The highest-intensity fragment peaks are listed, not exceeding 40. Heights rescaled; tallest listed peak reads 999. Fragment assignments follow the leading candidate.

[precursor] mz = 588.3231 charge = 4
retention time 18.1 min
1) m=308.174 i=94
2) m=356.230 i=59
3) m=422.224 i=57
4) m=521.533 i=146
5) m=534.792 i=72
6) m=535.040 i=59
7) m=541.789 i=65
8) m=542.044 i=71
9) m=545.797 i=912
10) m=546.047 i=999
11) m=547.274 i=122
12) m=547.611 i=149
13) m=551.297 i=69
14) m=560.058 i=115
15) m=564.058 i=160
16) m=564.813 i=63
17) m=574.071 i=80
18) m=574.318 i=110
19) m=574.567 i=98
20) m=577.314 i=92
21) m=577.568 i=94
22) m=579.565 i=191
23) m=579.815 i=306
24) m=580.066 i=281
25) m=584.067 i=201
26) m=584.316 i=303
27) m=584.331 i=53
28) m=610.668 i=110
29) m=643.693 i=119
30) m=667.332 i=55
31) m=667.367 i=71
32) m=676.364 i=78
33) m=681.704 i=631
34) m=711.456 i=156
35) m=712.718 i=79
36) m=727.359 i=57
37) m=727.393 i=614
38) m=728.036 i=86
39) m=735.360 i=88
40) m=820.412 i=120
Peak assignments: y6 711.456 | y6²⁺ 356.230 | y15³⁺ 610.668 | y16³⁺ 643.693 | y17³⁺ 681.704 | y18³⁺ 727.393 | y18⁴⁺ 545.797 | b3 308.174 | b14²⁺ 820.412 | b14³⁺ 547.274 | p-NH3⁴⁺ 584.067 | y18⁴⁺+i 546.047 | b14³⁺+i 547.611 | p-NH3⁴⁺+i 584.316
Putative peptide: GLHNVRQTSMFPRDPKRLTP (90%)
Mods: none
Monoisotopic mass: 2349.2488 Da
Bond coverage: 5 of 19
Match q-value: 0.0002
Protein match: Aspartate--tRNA ligase, cytoplasmic (Dars1, Q922B2)
Position in protein: 482-501
Species: Mus musculus
Neutral mass: 2349.263 Da
Order not fixed by the main ion series: G1-L2, R6-D14, P15-P20

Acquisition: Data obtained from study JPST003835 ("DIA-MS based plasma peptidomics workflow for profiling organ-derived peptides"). Species: Mus musculus. The sample: material: liver; extract: endogenous peptide extract. No digest: the peptides were measured without adding a protease. Spectra from timsTOF HT.